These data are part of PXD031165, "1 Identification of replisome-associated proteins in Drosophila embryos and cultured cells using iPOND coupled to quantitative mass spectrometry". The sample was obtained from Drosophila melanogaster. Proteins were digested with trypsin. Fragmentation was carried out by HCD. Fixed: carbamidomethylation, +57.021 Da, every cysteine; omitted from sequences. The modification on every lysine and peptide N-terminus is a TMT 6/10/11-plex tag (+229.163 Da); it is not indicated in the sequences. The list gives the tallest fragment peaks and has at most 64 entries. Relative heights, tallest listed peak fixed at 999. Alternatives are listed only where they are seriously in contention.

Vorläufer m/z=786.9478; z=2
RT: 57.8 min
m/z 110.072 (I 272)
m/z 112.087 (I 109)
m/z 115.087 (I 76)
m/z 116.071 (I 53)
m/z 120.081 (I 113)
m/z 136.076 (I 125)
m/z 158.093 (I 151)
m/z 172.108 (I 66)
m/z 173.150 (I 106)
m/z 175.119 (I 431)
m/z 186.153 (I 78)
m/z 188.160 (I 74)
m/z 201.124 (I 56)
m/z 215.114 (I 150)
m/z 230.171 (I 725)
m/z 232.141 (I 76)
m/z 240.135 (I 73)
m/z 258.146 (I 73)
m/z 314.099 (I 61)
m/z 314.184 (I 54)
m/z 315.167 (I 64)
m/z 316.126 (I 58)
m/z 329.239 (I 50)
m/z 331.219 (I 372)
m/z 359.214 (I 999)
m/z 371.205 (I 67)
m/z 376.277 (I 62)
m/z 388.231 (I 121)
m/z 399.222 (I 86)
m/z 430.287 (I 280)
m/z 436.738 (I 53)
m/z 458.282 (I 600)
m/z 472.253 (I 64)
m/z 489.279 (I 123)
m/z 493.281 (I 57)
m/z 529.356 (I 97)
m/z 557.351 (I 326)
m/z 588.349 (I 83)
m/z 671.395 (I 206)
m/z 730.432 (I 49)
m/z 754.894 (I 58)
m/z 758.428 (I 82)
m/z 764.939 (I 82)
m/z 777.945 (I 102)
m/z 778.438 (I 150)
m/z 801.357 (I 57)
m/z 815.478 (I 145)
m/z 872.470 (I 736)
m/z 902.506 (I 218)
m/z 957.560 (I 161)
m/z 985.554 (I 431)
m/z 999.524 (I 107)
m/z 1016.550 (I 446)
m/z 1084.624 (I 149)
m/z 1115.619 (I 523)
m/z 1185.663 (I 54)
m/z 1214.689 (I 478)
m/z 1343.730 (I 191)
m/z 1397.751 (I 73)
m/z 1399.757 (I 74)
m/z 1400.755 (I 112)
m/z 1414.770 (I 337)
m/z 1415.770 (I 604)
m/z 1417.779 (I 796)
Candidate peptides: {"EVVNSGGIVTGVGR": "near certain, 99%"}
Modified residues: only the fixed ones
Matched intensity: 71%
Bonds covered: 11 of 13
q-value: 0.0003
Peptide ends: one end was not made by the enzyme
Residues whose order the peaks leave open: G11-V12
Annotation: 112.09: immonium R-NH3, 158.09: y(1)-NH3, 175.12: y(1), 201.12: internal VT, 215.11: y(2)-NH3, 230.17: intact tag, 232.14: y(2), 240.14: internal VTG-H2O, 258.15: internal VTG, 314.18: y(3)-NH3, 315.17: internal SGGI, 316.13: internal NSGG, 331.22: a(1), 359.21: b(1), 371.21: y(4)-NH3, 388.23: y(4), 430.29: a(2), 458.28: b(2), 472.25: y(5)-NH3, 489.28: y(5), 529.36: a(3), 557.35: b(3), 588.35: y(6), 671.40: b(4), 730.43: a(5), 758.43: b(5), 777.95: precursor-H2O 2+, 778.44: precursor-NH3 2+, 815.48: y(9), 872.47: b(7), 902.51: y(10), 957.56: a(8), 985.55: b(8), 999.52: y(11)-NH3, 1016.55: y(11), 1084.62: b(9), 1115.62: y(12), 1185.66: b(10), 1214.69: y(13)